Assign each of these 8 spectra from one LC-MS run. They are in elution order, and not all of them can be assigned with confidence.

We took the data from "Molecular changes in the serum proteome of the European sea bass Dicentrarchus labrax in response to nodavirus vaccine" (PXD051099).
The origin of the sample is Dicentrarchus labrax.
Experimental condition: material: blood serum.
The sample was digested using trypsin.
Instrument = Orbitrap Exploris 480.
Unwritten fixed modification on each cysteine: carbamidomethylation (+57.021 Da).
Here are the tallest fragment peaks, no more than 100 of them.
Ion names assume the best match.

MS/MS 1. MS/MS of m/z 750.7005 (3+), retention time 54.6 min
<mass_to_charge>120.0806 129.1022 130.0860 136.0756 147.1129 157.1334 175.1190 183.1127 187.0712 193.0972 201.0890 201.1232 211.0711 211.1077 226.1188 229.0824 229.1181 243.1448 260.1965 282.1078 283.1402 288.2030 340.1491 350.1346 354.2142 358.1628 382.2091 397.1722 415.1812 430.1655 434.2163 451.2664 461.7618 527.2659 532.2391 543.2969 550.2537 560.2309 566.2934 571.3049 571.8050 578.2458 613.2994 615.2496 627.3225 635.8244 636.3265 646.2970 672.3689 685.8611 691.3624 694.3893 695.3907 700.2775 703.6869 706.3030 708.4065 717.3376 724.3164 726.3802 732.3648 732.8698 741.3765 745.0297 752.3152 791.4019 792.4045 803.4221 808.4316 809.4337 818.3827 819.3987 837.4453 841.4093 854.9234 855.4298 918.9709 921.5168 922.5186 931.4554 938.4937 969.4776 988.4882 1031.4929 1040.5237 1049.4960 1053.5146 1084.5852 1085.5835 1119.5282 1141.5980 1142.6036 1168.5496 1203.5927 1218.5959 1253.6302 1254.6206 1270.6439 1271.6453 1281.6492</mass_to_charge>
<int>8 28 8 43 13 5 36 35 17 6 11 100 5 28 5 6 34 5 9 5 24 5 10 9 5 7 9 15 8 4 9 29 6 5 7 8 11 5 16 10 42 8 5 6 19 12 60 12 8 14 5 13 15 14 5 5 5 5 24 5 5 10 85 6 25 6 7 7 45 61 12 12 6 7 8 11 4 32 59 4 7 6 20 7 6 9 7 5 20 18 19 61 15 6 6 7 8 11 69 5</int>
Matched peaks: {"y1": 147.1129, "y2": 260.1965, "y5": 708.4065, "y6": 837.4453, "y7": 938.4937, "y8": 1053.5146, "y8 2+": 527.2659, "y9": 1168.5496, "y10": 1281.6492, "y13 2+": 819.3987, "y14 2+": 854.9234, "y15 2+": 918.9709, "y18 3+": 703.6869, "b2": 229.0824, "b6": 613.2994, "b7": 726.3802, "b8": 841.4093, "b9": 969.4776, "y1-H2O": 129.1022, "y1-NH3": 130.0860, "b2-H2O": 211.0711, "b3-H2O": 282.1078, "a2": 201.0890, "precursor-NH3 3+": 745.0297, "immonium Y": 136.0756, "y14 2+ iso1": 855.4298}
Candidate: (+26.02)-DSANKALDQLDDTEYRELK
Match probability: 0.35
Competing matches: -

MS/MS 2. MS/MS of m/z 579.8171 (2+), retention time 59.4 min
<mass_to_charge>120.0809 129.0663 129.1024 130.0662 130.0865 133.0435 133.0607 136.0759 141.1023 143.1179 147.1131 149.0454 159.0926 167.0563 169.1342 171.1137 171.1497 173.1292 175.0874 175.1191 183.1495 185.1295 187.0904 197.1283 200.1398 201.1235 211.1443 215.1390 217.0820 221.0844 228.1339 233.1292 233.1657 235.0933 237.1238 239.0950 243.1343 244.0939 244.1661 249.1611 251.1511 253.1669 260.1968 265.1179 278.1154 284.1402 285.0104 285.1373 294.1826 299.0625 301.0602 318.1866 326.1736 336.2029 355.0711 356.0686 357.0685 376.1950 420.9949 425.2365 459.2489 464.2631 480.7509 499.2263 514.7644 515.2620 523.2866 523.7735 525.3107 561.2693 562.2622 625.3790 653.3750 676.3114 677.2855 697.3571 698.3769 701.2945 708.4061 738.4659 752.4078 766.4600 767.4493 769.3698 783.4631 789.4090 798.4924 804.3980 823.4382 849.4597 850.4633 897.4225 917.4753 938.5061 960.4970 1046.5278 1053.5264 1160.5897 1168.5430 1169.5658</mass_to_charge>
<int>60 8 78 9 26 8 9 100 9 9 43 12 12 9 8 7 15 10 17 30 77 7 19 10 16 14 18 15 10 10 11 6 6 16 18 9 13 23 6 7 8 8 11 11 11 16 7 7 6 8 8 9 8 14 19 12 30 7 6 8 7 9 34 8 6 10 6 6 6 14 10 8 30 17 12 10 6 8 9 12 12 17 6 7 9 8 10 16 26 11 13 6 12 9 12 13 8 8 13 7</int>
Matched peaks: {"y1": 147.1131, "y2": 260.1968, "y6": 823.4382, "y7": 960.4970, "y7 2+": 480.7509, "b3": 336.2029, "y1-H2O": 129.1024, "y1-NH3": 130.0865, "a2": 171.1497, "immonium F": 120.0809, "immonium W": 159.0926}
Candidate: VVHFVDW(+15.99)IK
Match probability: 0.65
Competing matches: -

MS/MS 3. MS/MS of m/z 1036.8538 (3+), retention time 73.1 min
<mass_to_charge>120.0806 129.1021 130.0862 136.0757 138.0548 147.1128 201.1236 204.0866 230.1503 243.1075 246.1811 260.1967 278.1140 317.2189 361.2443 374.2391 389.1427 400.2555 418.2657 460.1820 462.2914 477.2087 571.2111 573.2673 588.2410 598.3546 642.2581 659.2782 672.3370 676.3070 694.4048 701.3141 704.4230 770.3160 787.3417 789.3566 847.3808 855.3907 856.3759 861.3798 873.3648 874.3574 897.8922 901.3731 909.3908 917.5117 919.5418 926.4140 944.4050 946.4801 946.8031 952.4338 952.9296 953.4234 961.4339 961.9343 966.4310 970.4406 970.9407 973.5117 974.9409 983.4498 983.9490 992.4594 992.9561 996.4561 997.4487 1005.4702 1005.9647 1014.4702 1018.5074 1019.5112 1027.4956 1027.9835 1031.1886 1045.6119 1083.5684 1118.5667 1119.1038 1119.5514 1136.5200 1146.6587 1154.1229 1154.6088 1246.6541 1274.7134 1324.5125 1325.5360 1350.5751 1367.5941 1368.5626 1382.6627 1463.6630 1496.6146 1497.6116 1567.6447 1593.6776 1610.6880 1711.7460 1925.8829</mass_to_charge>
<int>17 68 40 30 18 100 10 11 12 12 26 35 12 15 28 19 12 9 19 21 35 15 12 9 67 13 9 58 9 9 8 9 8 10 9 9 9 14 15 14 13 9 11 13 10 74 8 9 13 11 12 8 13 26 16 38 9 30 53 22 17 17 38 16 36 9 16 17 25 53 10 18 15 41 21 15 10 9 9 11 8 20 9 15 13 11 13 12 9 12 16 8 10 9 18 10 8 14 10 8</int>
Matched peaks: {"y1": 147.1128, "y2": 246.1811, "y8": 917.5117, "y9": 1045.6119, "y10": 1146.6587, "y11": 1274.7134, "y12 2+": 694.4048, "y20 2+": 1154.1229, "y22 2+": 1246.6541, "y25 3+": 946.4801, "b9": 873.3648, "b10": 944.4050, "b13": 1350.5751, "b14": 1463.6630, "b16 2+": 861.3798, "b25 2+": 1382.6627, "y1-NH3": 130.0862, "b17-NH3 2+": 909.3908, "b21-NH3 2+": 1136.5200, "a2": 129.1021, "precursor-NH3 3+": 1031.1886, "internal PEFQA": 573.2673, "internal PEFQAV": 672.3370, "immonium F": 120.0806, "immonium Y": 136.0757}
Candidate: VGDSEQ(+0.98)GQAAKDYIEELQTKPEFQAVVK
Match probability: 0.85
Competing matches: -
Elemental formula: C136H214N34O49
Share of listed intensity explained: 30%
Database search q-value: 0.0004
Taxon: Dicentrarchus labrax

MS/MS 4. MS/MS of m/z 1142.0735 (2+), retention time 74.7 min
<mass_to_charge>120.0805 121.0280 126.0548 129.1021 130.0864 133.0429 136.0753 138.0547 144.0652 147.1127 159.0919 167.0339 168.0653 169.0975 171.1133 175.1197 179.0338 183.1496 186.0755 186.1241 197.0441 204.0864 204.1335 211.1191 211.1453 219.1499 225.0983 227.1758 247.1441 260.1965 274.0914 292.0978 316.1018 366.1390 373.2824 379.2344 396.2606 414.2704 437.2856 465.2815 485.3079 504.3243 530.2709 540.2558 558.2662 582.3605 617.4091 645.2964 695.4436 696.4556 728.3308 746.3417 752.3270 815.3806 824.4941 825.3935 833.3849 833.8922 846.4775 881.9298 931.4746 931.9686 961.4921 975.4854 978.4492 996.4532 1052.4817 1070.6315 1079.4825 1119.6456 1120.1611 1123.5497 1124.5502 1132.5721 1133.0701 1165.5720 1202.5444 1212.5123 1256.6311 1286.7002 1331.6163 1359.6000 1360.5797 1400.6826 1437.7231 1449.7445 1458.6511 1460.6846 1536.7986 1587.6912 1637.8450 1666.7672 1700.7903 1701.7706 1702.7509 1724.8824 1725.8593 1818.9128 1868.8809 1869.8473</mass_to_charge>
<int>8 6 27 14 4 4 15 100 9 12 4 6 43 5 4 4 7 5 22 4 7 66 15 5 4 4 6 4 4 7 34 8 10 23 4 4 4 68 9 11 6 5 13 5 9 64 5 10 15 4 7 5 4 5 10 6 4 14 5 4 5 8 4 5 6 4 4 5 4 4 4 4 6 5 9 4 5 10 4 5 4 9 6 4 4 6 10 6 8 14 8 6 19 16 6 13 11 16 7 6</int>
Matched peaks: {"y1": 147.1127, "y2": 204.1335, "y4": 414.2704, "y5": 485.3079, "y6": 582.3605, "y7": 695.4436, "y8": 824.4941, "y10": 1070.6315, "y12": 1286.7002, "y13": 1449.7445, "y14": 1536.7986, "y15": 1637.8450, "y16": 1724.8824, "y17 2+": 931.4746, "b2": 171.1133, "b5": 558.2662, "b6": 645.2964, "b7": 746.3417, "b8": 833.3849, "b9": 996.4532, "b11": 1212.5123, "b12": 1359.6000, "b13": 1458.6511, "b14": 1587.6912, "b15": 1700.7903, "b17": 1868.8809, "y1-H2O": 129.1021, "y1-NH3": 130.0864, "y2-H2O": 186.1241, "y4-H2O": 396.2606, "b5-H2O": 540.2558, "b7-H2O": 728.3308, "b8-H2O": 815.3806, "b9-H2O": 978.4492, "b10-H2O": 1079.4825, "a5": 530.2709, "precursor-H2O 2+": 1132.5721, "precursor-NH3 2+": 1133.0701, "internal LPAP": 379.2344, "immonium F": 120.0805, "immonium Y": 136.0753, "y17 2+ iso1": 931.9686}
Candidate: VAYSHSTSYTDFVELPAPLGK selected as M+1
Match probability: 0.99
Competing matches: -
Elemental formula: C105H156N24O33
Share of listed intensity explained: 42%
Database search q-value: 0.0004
Taxon: Dicentrarchus labrax

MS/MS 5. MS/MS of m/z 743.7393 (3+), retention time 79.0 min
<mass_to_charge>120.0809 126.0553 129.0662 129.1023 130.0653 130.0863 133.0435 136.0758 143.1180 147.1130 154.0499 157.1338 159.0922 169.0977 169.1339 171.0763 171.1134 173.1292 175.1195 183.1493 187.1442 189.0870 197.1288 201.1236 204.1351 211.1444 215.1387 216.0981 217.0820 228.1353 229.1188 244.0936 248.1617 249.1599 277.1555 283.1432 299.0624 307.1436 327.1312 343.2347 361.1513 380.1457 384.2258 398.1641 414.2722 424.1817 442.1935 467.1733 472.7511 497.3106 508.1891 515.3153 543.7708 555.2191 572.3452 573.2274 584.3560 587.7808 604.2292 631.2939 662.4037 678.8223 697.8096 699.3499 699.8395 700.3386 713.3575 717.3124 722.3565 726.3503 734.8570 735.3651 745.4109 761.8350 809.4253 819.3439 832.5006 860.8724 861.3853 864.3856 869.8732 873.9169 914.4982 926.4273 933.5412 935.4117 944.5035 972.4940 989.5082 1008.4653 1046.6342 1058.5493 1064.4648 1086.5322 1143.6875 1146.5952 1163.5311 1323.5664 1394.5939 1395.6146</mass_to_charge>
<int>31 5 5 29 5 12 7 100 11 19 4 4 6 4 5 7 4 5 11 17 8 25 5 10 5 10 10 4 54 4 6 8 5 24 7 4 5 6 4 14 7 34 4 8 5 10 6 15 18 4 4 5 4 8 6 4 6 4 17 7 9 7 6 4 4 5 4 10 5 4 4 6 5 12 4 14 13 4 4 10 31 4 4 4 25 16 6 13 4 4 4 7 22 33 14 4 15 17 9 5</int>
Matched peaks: {"y1": 147.1130, "y3": 343.2347, "y4": 414.2722, "y5": 515.3153, "y8": 832.5006, "y9": 933.5412, "y10": 1046.6342, "y11": 1143.6875, "y11 2+": 572.3452, "b5": 584.3560, "b8": 809.4253, "b9": 972.4940, "b10": 1086.5322, "b10 2+": 543.7708, "b13 2+": 699.3499, "y1-H2O": 129.1023, "y1-NH3": 130.0863, "y5-H2O": 497.3106, "y5-H2O 2+": 249.1599, "b2-NH3 2+": 120.0809, "immonium Y": 136.0758}
Candidate: VRTNIGN(-17.03)AYNPLTGIFTAPVK
Match probability: 0.50
Competing matches: VRTNIGNAYN(-17.03)PLTGIFTAPVK [0.20]

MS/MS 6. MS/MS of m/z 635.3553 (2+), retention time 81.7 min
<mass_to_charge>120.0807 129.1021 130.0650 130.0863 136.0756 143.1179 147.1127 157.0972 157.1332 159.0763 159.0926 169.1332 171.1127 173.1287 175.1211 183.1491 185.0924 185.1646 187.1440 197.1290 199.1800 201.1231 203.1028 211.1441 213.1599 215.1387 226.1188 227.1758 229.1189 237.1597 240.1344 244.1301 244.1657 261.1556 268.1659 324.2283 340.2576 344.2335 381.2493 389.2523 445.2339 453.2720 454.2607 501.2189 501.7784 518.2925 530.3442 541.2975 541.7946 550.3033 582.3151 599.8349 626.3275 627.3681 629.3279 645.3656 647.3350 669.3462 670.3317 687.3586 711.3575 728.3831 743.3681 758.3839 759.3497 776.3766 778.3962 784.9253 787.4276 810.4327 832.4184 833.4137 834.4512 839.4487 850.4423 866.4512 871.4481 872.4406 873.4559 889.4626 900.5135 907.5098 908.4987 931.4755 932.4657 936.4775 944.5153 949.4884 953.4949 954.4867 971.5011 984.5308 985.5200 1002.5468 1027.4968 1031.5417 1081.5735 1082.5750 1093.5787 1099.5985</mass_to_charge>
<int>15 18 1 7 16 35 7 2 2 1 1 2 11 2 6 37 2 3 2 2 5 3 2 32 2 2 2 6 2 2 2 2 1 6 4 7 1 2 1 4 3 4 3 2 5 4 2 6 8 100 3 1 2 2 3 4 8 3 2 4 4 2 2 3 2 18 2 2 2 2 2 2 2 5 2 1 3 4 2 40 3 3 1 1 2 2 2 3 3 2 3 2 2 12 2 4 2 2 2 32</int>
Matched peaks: {"y1": 147.1127, "y2": 261.1556, "y3": 389.2523, "y4": 518.2925, "y5": 647.3350, "y6": 776.3766, "y7": 889.4626, "y7 2+": 445.2339, "y8": 1002.5468, "y8 2+": 501.7784, "y9": 1099.5985, "y9 2+": 550.3033, "y10 2+": 599.8349, "b2": 171.1127, "b3": 268.1659, "b4": 381.2493, "y1-H2O": 129.1021, "y1-NH3": 130.0863, "y2-NH3": 244.1301, "y5-H2O": 629.3279, "y6-NH3": 759.3497, "y7-H2O": 871.4481, "y7-NH3": 872.4406, "y8-H2O": 984.5308, "y8-NH3": 985.5200, "y9-NH3": 1082.5750, "y9-H2O 2+": 541.2975, "y9-NH3 2+": 541.7946, "a2": 143.1179, "internal VP-CO": 169.1332, "internal PL-CO": 183.1491, "internal VP": 197.1290, "internal LL-CO": 199.1800, "internal PL": 211.1441, "internal LL": 227.1758, "internal PLL": 324.2283, "internal PLLE": 453.2720, "internal LEEE": 501.2189, "internal PLLEE": 582.3151, "internal PLLEEE": 711.3575}
Candidate: AVPLLEEEKNK
Match probability: 0.99
Competing matches: -
Elemental formula: C56H96N14O19
Share of listed intensity explained: 74%
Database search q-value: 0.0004
Taxon: Dicentrarchus labrax

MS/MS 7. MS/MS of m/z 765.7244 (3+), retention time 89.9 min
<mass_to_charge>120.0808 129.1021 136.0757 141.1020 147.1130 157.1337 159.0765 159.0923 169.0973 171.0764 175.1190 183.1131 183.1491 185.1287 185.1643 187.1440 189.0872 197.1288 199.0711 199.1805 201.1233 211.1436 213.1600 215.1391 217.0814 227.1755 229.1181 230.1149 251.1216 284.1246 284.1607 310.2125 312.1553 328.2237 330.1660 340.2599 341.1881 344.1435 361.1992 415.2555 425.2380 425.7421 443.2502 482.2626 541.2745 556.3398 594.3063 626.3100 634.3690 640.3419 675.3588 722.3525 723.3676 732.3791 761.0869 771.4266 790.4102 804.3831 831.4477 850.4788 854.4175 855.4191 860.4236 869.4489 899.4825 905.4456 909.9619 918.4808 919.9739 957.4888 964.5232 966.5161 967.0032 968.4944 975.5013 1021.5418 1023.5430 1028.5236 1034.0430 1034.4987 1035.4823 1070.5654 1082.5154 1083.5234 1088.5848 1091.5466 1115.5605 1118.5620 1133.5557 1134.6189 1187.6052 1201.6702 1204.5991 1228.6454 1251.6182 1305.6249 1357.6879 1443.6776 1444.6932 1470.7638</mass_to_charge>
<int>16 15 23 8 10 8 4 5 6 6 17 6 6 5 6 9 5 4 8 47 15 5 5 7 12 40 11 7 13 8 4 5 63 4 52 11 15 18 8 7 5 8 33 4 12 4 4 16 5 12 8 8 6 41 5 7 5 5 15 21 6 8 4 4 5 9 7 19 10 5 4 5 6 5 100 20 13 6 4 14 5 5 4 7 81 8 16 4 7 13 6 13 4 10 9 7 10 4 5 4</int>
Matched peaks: {"y1": 175.1190, "y5": 634.3690, "y6": 771.4266, "y7": 899.4825, "y8": 1028.5236, "y9": 1115.5605, "y10": 1228.6454, "y11": 1357.6879, "y12": 1470.7638, "y15 2+": 869.4489, "y16 2+": 919.9739, "y19 2+": 1091.5466, "b2": 229.1181, "b3": 344.1435, "a2": 201.1233, "immonium F": 120.0808}
Candidate: IDDLTN(-17.03)GLLELSEQHAFQLR
Match probability: 0.40
Competing matches: -

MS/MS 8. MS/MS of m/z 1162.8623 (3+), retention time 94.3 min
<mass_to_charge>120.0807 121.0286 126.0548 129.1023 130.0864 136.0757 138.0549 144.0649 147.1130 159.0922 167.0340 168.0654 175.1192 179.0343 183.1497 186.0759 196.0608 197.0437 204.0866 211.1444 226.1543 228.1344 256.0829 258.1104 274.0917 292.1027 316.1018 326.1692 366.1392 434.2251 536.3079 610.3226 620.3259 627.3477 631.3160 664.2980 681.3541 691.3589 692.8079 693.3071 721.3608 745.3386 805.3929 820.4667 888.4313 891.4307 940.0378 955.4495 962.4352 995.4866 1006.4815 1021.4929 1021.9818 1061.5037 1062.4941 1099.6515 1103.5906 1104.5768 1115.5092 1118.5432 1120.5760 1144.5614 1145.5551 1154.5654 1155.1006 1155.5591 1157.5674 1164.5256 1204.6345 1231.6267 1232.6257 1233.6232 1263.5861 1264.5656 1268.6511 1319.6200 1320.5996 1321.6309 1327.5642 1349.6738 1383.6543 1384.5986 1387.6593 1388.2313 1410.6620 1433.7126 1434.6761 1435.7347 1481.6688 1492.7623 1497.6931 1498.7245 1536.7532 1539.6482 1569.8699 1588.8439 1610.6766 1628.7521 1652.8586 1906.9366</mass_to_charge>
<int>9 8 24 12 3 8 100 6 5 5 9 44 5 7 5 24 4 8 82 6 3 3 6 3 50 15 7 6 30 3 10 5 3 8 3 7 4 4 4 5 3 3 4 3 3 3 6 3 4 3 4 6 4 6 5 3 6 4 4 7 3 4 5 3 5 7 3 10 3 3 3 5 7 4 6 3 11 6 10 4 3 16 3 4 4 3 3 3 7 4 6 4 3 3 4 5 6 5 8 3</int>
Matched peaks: {"y1": 175.1192, "y5": 620.3259, "y6": 691.3589, "y7": 805.3929, "y9": 1115.5092, "y11": 1327.5642, "y11 2+": 664.2980, "y12": 1384.5986, "y12 2+": 692.8079, "y13": 1497.6931, "b8": 962.4352, "b9": 1061.5037, "b10": 1118.5432, "y11-CH4SO": 1263.5861, "b14-NH3 2+": 745.3386, "immonium F": 120.0807, "immonium Y": 136.0757, "y12 2+ iso1": 693.3071}
Candidate: DSTKCLQEVGAETSFSTFLGPDYM(+15.99)NAMNSLR selected as M+1
Match probability: 0.90
Competing matches: -
Elemental formula: C147H229N39O53S3
Share of listed intensity explained: 13%
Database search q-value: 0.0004